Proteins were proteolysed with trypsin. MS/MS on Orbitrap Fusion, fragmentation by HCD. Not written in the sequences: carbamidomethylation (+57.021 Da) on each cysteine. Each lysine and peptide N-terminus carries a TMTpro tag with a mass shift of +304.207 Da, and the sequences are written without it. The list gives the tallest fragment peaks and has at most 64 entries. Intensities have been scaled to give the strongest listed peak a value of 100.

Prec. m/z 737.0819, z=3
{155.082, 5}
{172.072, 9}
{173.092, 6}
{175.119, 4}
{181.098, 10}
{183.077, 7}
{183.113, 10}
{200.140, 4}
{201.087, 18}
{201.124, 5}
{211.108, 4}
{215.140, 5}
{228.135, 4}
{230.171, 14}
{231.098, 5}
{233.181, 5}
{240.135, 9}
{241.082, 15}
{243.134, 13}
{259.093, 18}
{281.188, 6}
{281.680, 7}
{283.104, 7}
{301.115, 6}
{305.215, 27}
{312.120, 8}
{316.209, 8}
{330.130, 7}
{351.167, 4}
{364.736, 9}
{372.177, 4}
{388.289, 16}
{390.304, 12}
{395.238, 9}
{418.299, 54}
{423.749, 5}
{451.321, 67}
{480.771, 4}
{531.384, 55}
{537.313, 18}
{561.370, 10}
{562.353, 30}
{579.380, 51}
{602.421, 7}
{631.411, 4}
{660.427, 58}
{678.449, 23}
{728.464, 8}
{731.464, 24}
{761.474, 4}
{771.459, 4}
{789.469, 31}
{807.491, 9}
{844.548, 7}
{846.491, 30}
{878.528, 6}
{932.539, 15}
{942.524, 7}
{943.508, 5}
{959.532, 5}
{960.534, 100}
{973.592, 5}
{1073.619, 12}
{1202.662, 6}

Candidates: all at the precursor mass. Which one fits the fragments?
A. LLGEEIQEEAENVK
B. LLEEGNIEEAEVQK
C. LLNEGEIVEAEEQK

It's B: LLEEGNIEEAEVQK. Matched b and y ions stand at 4 for A, 13 for B and 6 for C.

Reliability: 0.99
Annotation:
960.53: b6
451.32: y1
660.43: b3
531.38: b2
418.30: b1
579.38: y2
789.47: b4
562.35: y2-NH3
846.49: b5
305.22: cleaved tag
678.45: y3
201.09: internal EA
259.09: internal EE
932.54: a6
241.08: internal EE-H2O
243.13: internal LE
1073.62: b7
390.30: a1
561.37: y2-H2O
172.07: internal GN
807.49: y4
312.12: internal EEA-H2O
283.10: internal EGN-H2O
281.68: y2-NH3 2+
183.08: internal EA-H2O
942.52: b6-H2O
330.13: internal EEA
301.12: internal EGN
173.09: internal EA-CO
878.53: y5
1202.66: b8
943.51: b6-NH3
231.10: internal EE-CO
215.14: internal LE-CO
372.18: internal LEE
228.14: internal NI
771.46: b4-H2O
761.47: a4
200.14: internal NI-CO